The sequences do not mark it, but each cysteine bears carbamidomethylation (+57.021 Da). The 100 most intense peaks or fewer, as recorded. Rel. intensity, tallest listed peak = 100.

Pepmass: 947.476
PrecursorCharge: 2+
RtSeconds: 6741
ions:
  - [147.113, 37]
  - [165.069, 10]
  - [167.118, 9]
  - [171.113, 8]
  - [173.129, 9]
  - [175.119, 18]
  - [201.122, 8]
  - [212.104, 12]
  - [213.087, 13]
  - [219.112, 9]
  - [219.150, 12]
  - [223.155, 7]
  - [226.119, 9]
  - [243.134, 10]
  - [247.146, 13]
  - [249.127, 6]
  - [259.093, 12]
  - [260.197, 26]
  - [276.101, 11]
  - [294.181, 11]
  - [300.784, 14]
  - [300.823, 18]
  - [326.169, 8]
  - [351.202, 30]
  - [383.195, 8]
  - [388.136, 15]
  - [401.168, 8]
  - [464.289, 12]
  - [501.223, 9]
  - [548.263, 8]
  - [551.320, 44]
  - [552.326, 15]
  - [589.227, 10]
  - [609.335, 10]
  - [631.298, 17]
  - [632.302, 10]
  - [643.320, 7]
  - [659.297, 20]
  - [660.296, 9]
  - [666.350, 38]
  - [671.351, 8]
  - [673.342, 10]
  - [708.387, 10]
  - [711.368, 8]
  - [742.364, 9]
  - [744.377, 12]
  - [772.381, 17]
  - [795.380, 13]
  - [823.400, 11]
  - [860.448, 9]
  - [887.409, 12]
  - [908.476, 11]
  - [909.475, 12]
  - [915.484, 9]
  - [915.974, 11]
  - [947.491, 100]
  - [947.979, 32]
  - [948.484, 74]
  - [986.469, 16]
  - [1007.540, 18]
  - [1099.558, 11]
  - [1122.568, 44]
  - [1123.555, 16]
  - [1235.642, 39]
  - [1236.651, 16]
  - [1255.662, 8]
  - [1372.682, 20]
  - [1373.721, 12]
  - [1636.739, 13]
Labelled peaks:
147.113  y1+
171.113  internal-LG
173.129  internal-SL-CO
201.122  internal-SL
219.150  a2+
243.134  internal-LE
247.146  b2+
276.101  internal-M(ox)Q
294.181  y2+
351.202  y3+
464.289  y4+
551.320  y5+
552.326  y5+ isotope
631.298  a5+
632.302  a5+ isotope
659.297  b5+
660.296  b5+ isotope
666.350  y6+
708.387  b6-CH4SO+
772.381  b6+
795.380  y7+
887.409  b7+
908.476  y8+
909.475  y8+ isotope
986.469  b8+
1007.540  y9+
1099.558  b9+
1122.568  y10+
1235.642  y11+
1236.651  y11+ isotope
Top hit: VFM(ox)QHIDVLEN(deam)SLGFK
Match probability: 98%
Molecular formula: C86H132N20O26S | Matched intensity: 47% | Cleavages seen: 12 of 15 | Order not shown by the fragments: V1-F2, M3-H5

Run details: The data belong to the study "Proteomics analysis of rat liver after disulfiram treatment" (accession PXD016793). Species sampled: Rattus norvegicus. Conditions of this sample: strain: Sprague-Dawley; material: liver; treatment: none (standard diet alone); dose: 0 mg/kg body weight; medium: standard diet; time: 12 weeks. The peptides result from digestion with trypsin. Fragmentation was carried out by HCD, with Q Exactive as the instrument.